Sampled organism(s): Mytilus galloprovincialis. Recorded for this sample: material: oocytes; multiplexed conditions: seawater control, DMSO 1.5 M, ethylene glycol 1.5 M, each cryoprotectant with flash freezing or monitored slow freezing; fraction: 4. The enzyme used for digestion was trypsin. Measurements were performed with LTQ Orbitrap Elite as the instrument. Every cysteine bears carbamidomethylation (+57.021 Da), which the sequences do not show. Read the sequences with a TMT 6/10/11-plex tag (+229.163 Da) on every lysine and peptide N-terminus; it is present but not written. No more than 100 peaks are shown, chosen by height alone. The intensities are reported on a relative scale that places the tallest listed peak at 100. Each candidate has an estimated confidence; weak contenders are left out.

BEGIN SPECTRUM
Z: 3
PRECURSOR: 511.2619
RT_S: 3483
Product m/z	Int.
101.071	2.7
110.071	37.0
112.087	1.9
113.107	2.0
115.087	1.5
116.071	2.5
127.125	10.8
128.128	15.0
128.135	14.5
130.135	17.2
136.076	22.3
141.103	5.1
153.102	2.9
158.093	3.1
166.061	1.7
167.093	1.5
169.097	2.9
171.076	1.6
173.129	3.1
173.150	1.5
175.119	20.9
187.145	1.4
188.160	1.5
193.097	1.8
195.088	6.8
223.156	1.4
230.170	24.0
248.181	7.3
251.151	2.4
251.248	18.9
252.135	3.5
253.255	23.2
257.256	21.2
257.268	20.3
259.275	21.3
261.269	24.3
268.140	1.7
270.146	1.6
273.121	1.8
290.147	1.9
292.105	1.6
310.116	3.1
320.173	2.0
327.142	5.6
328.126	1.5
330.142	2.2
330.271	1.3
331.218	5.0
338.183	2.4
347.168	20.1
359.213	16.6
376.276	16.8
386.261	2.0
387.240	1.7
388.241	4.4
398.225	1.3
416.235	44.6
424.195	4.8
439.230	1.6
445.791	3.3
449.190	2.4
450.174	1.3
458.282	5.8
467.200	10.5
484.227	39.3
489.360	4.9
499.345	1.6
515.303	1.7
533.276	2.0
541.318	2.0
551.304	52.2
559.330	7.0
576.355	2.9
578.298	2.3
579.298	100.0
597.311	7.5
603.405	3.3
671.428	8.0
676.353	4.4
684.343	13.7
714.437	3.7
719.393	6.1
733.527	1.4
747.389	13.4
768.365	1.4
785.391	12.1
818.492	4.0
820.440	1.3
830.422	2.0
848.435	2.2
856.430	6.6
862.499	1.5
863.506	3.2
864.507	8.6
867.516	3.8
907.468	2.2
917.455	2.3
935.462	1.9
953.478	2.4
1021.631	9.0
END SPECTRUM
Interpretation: EGYPATSIHGDR (99%)
Molecular formula: C63[13C]4H103N18[15N]O22; Theoretical neutral mass: 1530.7630 Da; Mass error: +0.6 ppm; Share of listed intensity explained: 67%; Backbone bonds with an ion: 11 of 11; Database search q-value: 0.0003; Protein: RNA helicase (MGAL_10B055358, A0A8B6C6W9); Protein's organism: Mytilus galloprovincialis; Precursor neutral mass: 1530.764 Da; Stretches of unproven order: none
Assigned peaks: 175.119 = y1 | 290.147 = y2 | 347.168 = y3 | 484.227 = y4 | 597.311 = y5 | 684.343 = y6 | 785.391 = y7 | 856.430 = y8 | 953.478 = y9 | 359.213 = b1 | 416.235 = b2 | 579.298 = b3 | 676.353 = b4 | 747.389 = b5 | 848.435 = b6 | 935.462 = b7 | 158.093 = y1-NH3 | 273.121 = y2-NH3 | 330.142 = y3-NH3 | 467.200 = y4-NH3 | 768.365 = y7-NH3 | 398.225 = b2-H2O | 830.422 = b6-H2O | 917.455 = b7-H2O | 331.218 = a1 | 388.241 = a2 | 551.304 = a3 | 719.393 = a5 | 820.440 = a6 | 907.468 = a7 | 141.103 = internal PA-CO | 167.093 = internal HG-CO | 169.097 = internal PA | 195.088 = internal HG | 223.156 = internal IH-CO | 251.151 = internal IH | 252.135 = internal PAT-H2O | 270.146 = internal PAT | 310.116 = internal HGD | 320.173 = internal SIH-H2O | 338.183 = internal SIH | 439.230 = internal TSIH | 110.071 = imm. H | 112.087 = imm. R-NH3 | 136.076 = imm. Y | 230.170 = tag ion | 127.125 = tag reporter | 128.128 = tag reporter | 128.135 = tag reporter | 130.135 = tag reporter